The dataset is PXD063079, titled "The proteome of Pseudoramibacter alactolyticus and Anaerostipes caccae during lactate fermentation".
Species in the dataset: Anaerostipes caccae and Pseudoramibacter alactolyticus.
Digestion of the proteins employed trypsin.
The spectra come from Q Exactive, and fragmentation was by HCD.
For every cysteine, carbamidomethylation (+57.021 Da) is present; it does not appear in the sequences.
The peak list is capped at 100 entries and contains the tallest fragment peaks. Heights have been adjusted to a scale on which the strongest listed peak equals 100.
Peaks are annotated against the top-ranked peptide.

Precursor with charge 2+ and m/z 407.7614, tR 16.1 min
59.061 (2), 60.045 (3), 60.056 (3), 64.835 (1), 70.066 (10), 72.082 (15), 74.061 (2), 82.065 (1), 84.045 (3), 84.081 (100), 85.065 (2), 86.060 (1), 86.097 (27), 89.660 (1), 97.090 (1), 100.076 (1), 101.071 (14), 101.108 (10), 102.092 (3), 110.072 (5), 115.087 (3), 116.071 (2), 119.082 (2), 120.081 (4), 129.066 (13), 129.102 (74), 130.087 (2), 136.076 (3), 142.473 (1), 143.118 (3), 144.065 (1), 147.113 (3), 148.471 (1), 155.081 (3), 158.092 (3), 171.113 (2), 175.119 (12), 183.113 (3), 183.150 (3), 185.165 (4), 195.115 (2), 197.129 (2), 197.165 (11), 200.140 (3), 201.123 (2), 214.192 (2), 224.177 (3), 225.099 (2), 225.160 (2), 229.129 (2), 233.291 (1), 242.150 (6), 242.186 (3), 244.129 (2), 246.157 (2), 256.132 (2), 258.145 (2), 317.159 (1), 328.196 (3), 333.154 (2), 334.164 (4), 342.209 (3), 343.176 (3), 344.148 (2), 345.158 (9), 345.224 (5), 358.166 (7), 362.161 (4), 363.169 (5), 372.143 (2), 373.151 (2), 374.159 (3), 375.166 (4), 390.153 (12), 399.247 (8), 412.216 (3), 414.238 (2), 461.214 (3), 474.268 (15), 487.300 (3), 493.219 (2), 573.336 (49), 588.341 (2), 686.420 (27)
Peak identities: 84.081: imm K-NH3; 573.336: y5; 686.420: y6; 86.097: imm L/I; 72.082: imm V; 474.268: y4; 175.119: y1; 101.108: a1; 399.247: prec-NH3(2+); 345.224: y3; 242.186: b2; 158.092: y1-NH3; 224.177: b2-H2O; 328.196: y3-NH3; 84.045: imm E-H2O; 246.157: y2; 225.160: b2-NH3; 229.129: y2-NH3; 214.192: a2
Peptide call: KLVEVAR
Est. probability: 99%
Elemental formula: C36H67N11O10; Monoisotopic mass: 813.5072 Da; Error: +1.2 ppm; Bond coverage: 6 of 6; Residues whose order the peaks leave open: none